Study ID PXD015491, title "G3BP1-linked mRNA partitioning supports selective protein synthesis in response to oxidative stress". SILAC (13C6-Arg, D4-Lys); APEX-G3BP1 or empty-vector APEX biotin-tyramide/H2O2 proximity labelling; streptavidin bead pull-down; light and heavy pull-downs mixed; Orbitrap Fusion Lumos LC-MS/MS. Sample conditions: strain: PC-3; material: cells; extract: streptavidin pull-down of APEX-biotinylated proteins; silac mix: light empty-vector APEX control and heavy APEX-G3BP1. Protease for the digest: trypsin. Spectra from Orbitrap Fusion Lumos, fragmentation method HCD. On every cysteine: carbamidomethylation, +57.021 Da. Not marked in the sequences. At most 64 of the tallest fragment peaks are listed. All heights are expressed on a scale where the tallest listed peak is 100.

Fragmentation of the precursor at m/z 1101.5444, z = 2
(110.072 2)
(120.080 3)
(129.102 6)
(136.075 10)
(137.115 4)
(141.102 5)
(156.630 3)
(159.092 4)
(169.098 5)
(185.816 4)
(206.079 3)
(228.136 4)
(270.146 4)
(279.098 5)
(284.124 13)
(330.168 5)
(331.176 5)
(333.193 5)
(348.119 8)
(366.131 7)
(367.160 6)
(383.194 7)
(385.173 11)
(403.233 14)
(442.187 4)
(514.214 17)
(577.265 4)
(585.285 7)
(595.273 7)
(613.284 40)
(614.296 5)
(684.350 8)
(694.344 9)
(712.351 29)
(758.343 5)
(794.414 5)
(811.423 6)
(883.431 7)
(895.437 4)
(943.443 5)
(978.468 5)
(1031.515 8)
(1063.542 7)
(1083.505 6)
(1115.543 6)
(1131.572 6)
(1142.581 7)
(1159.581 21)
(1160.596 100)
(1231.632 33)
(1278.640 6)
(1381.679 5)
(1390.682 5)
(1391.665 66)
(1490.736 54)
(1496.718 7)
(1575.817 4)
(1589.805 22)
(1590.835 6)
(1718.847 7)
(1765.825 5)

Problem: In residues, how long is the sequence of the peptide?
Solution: Its length is 20 residues.

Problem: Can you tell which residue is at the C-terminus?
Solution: Arginine, symbol R.

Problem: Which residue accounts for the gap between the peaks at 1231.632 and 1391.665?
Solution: The residue mass of cysteine (C) with carbamidomethylation is 160.031, which matches the gap of 160.033.

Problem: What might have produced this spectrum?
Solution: VPADTEVVCAPPTAYIDFAR[Label:13C(6)15N(4)] - 99%

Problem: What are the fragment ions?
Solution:
y3	403.23
y6	794.41
y9	1063.54
y10	1160.60
y11	1231.63
y12	1391.67
y13	1490.74
y14	1589.81
y15	1718.85
b4	383.19
b6	613.28
b7	712.35
b8	811.42
y10-18	1142.58
b6-18	595.27
b7-18	694.34
b14-18	1390.68
a6	585.29
int PA-28	141.10
int PA	169.10
int PTA	270.15
int PAD	284.12
int TEV	330.17
int PADT	385.17
int PADTE	514.21
imm F	120.08
imm Y	136.08

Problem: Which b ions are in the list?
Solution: b4, b6, b7 and b8.